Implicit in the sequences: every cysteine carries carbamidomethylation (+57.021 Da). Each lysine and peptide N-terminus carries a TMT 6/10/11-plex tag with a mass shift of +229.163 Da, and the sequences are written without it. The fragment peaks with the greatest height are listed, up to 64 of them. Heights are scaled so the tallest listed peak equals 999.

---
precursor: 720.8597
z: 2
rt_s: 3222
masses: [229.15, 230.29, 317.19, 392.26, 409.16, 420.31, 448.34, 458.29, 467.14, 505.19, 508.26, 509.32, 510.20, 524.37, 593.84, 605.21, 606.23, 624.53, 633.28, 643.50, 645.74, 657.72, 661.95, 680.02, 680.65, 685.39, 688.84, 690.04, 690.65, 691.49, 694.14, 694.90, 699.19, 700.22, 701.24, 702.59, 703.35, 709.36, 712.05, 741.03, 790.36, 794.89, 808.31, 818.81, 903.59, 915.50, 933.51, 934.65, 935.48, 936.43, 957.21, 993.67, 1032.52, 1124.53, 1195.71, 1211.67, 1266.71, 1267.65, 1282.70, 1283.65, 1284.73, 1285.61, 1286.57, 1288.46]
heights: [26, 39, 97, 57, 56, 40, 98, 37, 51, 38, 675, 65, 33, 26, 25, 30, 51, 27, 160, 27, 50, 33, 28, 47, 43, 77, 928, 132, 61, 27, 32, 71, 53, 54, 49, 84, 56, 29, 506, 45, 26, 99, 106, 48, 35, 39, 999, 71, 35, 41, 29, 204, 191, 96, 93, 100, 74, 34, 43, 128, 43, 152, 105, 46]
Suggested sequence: SMGQGQDVYAR (0.99)
Molecular formula: C57[13C]4H98N17[15N]O20S
Explained intensity: 55%
Cleavages seen: 8 of 10
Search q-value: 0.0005
Neutral mass: 1439.705 Da
Termini: one end was not made by the enzyme
Order not shown by the fragments: G5-D7
Ion assignments:
  409.16 y3
  508.26 y4
  808.31 y7
  936.43 y8
  993.67 y9
  1124.53 y10
  317.19 b1
  448.34 b2
  505.19 b3
  633.28 b4
  933.51 b7
  1032.52 b8
  1195.71 b9
  1266.71 b10
  229.15 y2-17
  392.26 y3-17
  606.23 y5-17
  915.50 b7-18
  420.31 a2
  712.05 precursor-18(2+)
  509.32 y4 13C
  934.65 b7 13C
  1267.65 b10 13C

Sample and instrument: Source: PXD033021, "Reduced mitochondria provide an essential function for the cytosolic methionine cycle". The sample comes from Paratrimastix pyriformis. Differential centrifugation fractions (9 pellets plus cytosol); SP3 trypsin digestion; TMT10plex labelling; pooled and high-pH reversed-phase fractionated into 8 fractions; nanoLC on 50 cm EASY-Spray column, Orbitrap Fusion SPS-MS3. Conditions of this sample: material: cells; tmt channels: differential centrifugation subcellular fractions (LOPIT). Cleavage enzyme: trypsin. Spectra from Orbitrap Fusion, fragmentation method CID. Fragment m/z values are accurate only to about 0.5.